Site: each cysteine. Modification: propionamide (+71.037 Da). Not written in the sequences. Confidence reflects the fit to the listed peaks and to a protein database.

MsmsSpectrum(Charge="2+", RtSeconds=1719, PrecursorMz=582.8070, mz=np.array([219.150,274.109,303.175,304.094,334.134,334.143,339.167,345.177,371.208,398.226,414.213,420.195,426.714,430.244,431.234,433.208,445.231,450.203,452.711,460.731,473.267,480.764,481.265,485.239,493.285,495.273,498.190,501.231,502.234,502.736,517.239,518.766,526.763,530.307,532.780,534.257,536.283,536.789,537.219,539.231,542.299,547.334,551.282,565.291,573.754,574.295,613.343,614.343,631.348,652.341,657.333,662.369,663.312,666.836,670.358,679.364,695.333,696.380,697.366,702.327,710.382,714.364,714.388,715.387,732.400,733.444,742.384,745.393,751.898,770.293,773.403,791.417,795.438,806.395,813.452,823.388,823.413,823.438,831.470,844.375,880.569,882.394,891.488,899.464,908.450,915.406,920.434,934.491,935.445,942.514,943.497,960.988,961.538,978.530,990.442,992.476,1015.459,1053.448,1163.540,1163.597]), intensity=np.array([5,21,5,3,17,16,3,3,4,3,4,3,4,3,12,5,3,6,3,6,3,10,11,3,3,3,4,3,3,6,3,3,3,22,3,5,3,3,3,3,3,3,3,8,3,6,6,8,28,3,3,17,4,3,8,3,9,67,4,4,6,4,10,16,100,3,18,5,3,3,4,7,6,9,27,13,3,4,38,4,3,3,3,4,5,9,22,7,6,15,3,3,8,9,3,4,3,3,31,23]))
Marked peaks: 303.175 -> y2, 334.143 -> b3, 414.213 -> y3-NH3, 431.234 -> y3, 433.208 -> b4, 480.764 -> y8-H2O^2, 481.265 -> y8-NH3^2, 530.307 -> y4, 534.257 -> b5, 574.295 -> precursor-NH3^2, 613.343 -> y5-H2O, 631.348 -> y5, 714.388 -> y6-H2O, 715.387 -> y6-NH3, 732.400 -> y6, 813.452 -> y7-H2O, 831.470 -> y7, 978.530 -> y8
Peptide: GEFVTTVQQR (confidence 99%)
Modifications: none
Chemical formula: C50H81N15O17
Monoisotopic mass: 1163.5935 Da
Precursor mass error: +5.1 ppm
Intensity explained: 38%
Backbone bonds with an ion: 7 of 9
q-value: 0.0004
Protein's organism: Homo sapiens
Measured neutral mass: 1163.599 Da
Order not shown by the fragments: G1-E2, Q9-R10

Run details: Source species: Homo sapiens. Experimental condition: material: cerebral cortex; clinical group: chronic traumatic encephalopathy; extract: sarkosyl-insoluble fraction. Digestion protease: trypsin. Note that the instrument was timsTOF Pro.